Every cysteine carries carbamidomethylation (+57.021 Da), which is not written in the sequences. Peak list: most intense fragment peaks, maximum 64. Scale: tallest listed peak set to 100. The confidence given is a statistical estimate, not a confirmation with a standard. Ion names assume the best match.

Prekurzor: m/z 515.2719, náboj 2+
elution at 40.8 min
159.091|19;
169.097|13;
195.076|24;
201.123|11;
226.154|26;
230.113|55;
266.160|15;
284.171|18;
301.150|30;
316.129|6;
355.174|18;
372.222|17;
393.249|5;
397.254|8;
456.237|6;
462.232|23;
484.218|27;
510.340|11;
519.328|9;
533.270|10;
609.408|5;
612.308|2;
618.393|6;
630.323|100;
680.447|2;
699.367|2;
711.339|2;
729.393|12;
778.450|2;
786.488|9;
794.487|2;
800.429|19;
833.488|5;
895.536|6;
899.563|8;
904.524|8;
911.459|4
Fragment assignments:
y3	462.23
y4	533.27
y5	630.32
y6	729.39
y7	800.43
b2	230.11
b3	301.15
y5-H2O	612.31
y8-NH3	911.46
y8-NH3(2+)	456.24
internal PA	169.10
internal WE	316.13
internal PAW	355.17
internal PAWE	484.22
immonium W	159.09
Assignment: TQAVPAWEK
Match probability: 99%
Other contenders: nothing close
Molecular formula: C47H72N12O14 | Calculated monoisotopic mass: 1028.5291 Da | Precursor error: +0.1 ppm | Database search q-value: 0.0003 | From protein: Complement C4 (LOC106573398, A0ABM3EVL7) | Location: 1205-1213

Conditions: The sample was obtained from Salmo salar. Conditions of this sample: material: blood plasma. The enzyme used for digestion was trypsin. The mass spectrometer was Q Exactive.